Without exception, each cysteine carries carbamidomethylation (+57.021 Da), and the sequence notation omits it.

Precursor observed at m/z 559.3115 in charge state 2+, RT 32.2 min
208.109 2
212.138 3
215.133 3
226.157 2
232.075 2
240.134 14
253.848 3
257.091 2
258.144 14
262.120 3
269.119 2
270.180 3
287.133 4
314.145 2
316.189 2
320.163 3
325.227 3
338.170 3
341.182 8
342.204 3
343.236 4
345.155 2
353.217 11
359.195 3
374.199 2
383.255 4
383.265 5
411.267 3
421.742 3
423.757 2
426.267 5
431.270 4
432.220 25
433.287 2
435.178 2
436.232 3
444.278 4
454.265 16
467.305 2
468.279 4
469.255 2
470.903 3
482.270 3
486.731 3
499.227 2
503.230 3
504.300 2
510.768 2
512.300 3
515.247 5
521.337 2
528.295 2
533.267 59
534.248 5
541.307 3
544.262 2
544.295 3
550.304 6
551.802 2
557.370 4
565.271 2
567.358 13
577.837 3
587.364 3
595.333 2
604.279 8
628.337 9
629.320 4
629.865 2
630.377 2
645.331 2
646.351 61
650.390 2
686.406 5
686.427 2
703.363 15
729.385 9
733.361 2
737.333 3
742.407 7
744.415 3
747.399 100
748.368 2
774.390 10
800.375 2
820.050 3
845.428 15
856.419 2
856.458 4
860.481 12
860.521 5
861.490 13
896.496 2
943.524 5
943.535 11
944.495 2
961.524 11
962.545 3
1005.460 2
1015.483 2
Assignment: GVTLTLTGAER (confidence 99%)
PTMs: none; Monoisotopic mass: 1116.6139 Da; Precursor mass error: -4.9 ppm; Share of listed intensity explained: 57%; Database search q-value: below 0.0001; From protein: histidine kinase (CCNA_01777, A0A0H3C7D7); Taxon: Caulobacter vibrioides; Order not shown by the fragments: G1-V2, G8-R11
Fragment ions:
  240.13 b(3)-H2O
  258.14 b(3)
  287.13 y(2)-NH3
  316.19 int(TLT)
  353.22 b(4)-H2O
  374.20 y(7)++
  421.74 y(8)-H2O++
  432.22 y(4)
  454.27 b(5)-H2O
  533.27 y(5)
  550.30 precursor-H2O++
  628.34 y(6)-H2O
  629.32 y(6)-NH3
  646.35 y(6)
  686.41 b(7)
  729.39 y(7)-H2O
  747.40 y(7)
  860.48 y(8)
  861.49 y(8) 13C
  944.50 y(9)-NH3
  961.52 y(9)

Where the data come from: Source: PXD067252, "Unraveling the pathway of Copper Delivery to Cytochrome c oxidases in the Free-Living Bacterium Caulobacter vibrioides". The sample under study is from Caulobacter vibrioides NA1000. Experimental condition: strain: NA1000; material: whole cells. Proteins were digested with trypsin. Instrument used: timsTOF Pro.